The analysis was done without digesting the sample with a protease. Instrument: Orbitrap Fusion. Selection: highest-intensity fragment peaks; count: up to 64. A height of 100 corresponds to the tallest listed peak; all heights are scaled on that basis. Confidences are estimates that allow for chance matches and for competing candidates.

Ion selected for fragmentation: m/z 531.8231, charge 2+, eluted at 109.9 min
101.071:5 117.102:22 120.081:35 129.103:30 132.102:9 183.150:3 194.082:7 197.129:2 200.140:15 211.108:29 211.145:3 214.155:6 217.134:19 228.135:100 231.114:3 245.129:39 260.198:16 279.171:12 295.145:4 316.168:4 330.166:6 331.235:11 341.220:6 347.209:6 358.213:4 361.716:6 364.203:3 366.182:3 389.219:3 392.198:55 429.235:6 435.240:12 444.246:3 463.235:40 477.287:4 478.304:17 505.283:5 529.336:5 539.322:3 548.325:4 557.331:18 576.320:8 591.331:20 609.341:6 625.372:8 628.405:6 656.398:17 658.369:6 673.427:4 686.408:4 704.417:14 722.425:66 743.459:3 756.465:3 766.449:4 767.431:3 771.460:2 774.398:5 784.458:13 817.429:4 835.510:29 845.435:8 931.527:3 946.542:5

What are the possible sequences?
VQIPFFAKL
Estimated probability: 99%
Not ruled out: none

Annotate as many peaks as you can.
132.102 → y1 +L
260.198 → y2 +K
331.235 → y3 +A
478.304 → y4 +F
625.372 → y5 +F
722.425 → y6 +P
361.716 → y6 2+
835.510 → y7 +I
228.135 → b2 +VQ
341.220 → b3 +I
946.542 → y8-NH3
211.108 → b2-NH3
200.140 → a2
183.150 → int IP-CO
211.145 → int IP
217.134 → int PF-CO
245.129 → int PF
295.145 → int FF
347.209 → int FAK
358.213 → int IPF
366.182 → int FFA
392.198 → int PFF
463.235 → int PFFA
505.283 → int IPFF
591.331 → int PFFAK
101.071 → immonium Q
120.081 → immonium F

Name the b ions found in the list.
b2 and b3.

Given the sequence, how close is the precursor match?
With a calculated m/z of 531.8210, the error comes to +4.0 ppm.

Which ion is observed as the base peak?
Identity of m/z 228.135: b2 - the first 2 residues (VQ), charge 1+.

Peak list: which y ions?
y1, y2, y3, y4, y5, y6 and y7.